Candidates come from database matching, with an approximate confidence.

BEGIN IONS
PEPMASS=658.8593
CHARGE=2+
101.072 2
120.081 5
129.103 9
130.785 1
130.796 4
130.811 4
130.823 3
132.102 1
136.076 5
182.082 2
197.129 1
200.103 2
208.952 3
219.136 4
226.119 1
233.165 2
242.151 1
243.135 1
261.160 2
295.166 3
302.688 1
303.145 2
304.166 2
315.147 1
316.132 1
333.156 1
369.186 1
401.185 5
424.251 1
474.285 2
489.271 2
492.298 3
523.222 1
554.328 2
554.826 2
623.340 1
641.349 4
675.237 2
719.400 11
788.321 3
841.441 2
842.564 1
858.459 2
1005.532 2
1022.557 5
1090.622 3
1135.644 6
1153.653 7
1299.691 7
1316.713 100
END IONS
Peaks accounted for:
182.082 → y1 +Y
295.166 → y2 +L
841.441 → y7
1153.653 → y9 +RR
719.400 → b5
1022.557 → b8 +GVF
1135.644 → b9 +L
303.145 → b2-17
858.459 → b7-17
1005.532 → b8-17
1316.713 → p
304.166 → internal GVF
120.081 → immonium F
136.076 → immonium Y
Candidates: {"YRRKDGVFLY": "99%"}
Bonds covered: 5 of 9 | Source protein: Large ribosomal subunit protein uL14 (RPL23, P62829) | Species: Homo sapiens

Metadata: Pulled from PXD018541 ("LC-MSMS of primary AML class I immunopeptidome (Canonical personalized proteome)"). The specimen is from Homo sapiens. Sample details: material: leukemic blasts; clinical group: acute myeloid leukemia; extract: MHC class I peptides. Prep note: protease digestion skipped. Instrument for these spectra: Q Exactive HF.